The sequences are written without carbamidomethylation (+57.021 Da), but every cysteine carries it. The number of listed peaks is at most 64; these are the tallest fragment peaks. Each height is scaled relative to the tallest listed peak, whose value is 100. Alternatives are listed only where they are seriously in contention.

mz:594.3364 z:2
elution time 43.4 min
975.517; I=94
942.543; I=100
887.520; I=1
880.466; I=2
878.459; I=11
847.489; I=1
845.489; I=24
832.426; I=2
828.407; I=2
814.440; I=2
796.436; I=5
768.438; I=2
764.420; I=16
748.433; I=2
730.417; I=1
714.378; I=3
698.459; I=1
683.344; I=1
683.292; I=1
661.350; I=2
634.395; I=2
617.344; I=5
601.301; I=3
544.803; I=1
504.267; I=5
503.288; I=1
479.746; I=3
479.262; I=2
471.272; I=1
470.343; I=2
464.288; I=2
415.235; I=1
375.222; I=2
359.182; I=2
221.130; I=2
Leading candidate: VIPNFIELDK
Match confidence: 0.99
PTMs: none
Chemical formula: C56H90N12O16
Mass error: -1.3 ppm
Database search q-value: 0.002
Neutral mass: 1186.658 Da
Stretches of unproven order: L8-K10
Marked peaks: 375.222 is y3+, 479.262 is y8-H2O++, 479.746 is y8-NH3++, 503.288 is int. FIEL, 504.267 is y4+, 544.803 is y9++, 601.301 is int. PNFIE, 617.344 is y5+, 714.378 is int. PNFIEL, 764.420 is y6+, 796.436 is b7-NH3+, 878.459 is y7+, 975.517 is y8+

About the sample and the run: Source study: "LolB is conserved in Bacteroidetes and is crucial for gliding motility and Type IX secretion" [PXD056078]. The analysed material came from Flavobacterium johnsoniae. The peptides result from digestion with trypsin. Instrument = timsTOF Pro.